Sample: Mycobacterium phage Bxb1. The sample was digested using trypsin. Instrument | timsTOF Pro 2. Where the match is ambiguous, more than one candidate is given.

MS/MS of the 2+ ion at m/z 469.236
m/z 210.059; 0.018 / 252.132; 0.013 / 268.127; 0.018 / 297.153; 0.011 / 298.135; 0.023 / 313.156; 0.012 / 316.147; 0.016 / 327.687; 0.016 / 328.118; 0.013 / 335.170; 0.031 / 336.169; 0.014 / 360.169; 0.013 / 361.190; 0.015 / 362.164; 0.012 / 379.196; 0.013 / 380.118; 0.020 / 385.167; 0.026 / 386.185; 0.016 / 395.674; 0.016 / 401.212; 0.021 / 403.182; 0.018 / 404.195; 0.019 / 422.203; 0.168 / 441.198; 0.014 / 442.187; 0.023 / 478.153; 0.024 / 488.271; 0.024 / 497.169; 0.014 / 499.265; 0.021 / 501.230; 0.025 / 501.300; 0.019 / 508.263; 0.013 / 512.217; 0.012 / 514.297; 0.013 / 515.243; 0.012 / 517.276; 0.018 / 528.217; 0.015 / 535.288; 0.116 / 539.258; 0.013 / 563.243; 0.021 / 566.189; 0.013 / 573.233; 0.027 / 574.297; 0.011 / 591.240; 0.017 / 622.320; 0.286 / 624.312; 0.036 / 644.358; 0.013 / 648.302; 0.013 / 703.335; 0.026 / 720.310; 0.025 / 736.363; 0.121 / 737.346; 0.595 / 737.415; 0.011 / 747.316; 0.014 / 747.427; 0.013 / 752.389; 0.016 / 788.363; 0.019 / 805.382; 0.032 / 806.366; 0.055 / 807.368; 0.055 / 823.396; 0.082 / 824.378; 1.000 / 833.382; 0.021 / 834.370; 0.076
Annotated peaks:
m/z 335.170: y3 +GMK
m/z 422.203: y4 +S
m/z 535.288: y5 +L
m/z 622.320: y6 +S
m/z 737.346: y7 +N[Deamidated]
m/z 824.378: y8 +S
m/z 316.147: b3 +LSN[Deamidated]
m/z 403.182: b4 +S
m/z 404.195: y4-H2O
m/z 517.276: y5-H2O
m/z 720.310: y7-NH3
m/z 360.169: y7-H2O++
m/z 806.366: y8-H2O
m/z 298.135: b3-H2O
m/z 385.167: b4-H2O
m/z 807.368: y8-H2O isotope
Top hit: LSN[Deamidated]SLSGMK
ID confidence: 0.95
PTMs: deamidation on N3; Calculated mass: 936.4586 Da; Bonds covered: 6 of 8; Protein: Tapemeasure protein (22, Q9B099); Position in protein: 77-85; Species: Mycobacterium phage; Precursor neutral mass: 936.457 Da; Residues whose order the peaks leave open: G7-K9